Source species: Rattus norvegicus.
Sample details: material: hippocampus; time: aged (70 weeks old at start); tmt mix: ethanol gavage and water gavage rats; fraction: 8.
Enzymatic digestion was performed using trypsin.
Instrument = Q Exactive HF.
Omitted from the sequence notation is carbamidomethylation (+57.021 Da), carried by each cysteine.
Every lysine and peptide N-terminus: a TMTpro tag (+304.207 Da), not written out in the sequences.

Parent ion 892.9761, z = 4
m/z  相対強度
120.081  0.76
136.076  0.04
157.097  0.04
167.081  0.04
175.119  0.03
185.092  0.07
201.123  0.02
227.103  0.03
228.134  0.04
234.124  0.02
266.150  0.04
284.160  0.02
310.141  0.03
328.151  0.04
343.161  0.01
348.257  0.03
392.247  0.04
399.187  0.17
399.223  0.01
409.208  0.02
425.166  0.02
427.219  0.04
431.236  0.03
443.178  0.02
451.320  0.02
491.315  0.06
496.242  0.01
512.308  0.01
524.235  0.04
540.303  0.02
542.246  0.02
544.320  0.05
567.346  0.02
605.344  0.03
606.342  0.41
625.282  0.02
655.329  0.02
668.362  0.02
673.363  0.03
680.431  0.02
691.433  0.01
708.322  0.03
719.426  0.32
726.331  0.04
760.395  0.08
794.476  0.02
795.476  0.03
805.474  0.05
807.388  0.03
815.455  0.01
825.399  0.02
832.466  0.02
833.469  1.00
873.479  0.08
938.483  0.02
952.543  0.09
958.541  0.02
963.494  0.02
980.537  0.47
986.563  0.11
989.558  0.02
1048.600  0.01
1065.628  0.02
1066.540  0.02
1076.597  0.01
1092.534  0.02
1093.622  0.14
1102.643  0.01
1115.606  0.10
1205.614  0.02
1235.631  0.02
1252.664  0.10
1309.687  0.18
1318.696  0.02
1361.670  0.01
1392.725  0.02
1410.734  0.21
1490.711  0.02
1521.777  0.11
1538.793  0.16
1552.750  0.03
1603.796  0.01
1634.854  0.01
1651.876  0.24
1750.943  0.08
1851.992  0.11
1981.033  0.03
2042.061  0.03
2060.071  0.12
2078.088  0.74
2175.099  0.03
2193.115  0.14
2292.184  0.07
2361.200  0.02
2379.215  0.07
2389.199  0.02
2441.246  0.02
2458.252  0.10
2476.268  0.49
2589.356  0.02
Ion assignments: 833.47 b5 | 120.08 imm F | 2078.09 y18 | 2476.27 y22 | 980.54 b6 | 606.34 b3 | 719.43 b4 | 1651.88 y14 | 1410.73 y12 | 1309.69 y11 | 399.19 PSVD internal | 1538.79 y13 | 2193.12 y19 | 1093.62 b7 | 2060.07 y18-H2O | 986.56 y8 | 1521.78 y13-NH3 | 1851.99 y16 | 1115.61 y9 | 2458.25 y22-H2O | 1252.66 y10 | 952.54 a6 | 1750.94 y15 | 760.40 y6 | 873.48 y7 | 185.09 PS internal | 2379.22 y21 | 2292.18 y20 | 491.32 b2 | 544.32 y4 | 805.47 a5 | 328.15 PET internal | 167.08 PS-H2O internal | 228.13 LN internal | 157.10 PS-CO internal | 266.15 PSV-H2O internal | 427.22 PETV internal | 392.25 b1 | 175.12 y1 | 2175.10 y19-H2O | 673.36 y5 | 1981.03 y17 | 227.10 PE internal | 310.14 PET-H2O internal | 431.24 y3 | 625.28 PSVDPE internal | 540.30 PETVL internal | 1065.63 a7 | 284.16 PSV internal | 1235.63 y10-NH3 | 2361.20 y21-H2O | 668.36 PETVLQ internal | 1392.73 y12-H2O | 2589.36 y23 | 443.18 DPET internal | 201.12 TV internal | 343.16 DLN internal | 1076.60 b7-NH3 | 496.24 PSVDP internal | 1634.85 y14-NH3 | 815.46 b5-H2O | 691.43 a4
Call: SVDLNFLPSVDPETVLQTGHELLSELQQR (0.99)
Modified residues: only the fixed ones; Calculated mass: 3567.8745 Da; Precursor mass error: +0.2 ppm; Explained intensity: 90%; Source protein: SEC14 domain and spectrin repeat-containing protein 1 (Sestd1, B5DFL9); Position in protein: 195-223; Neutral mass: 3567.875 Da; Order not fixed by the main ion series: none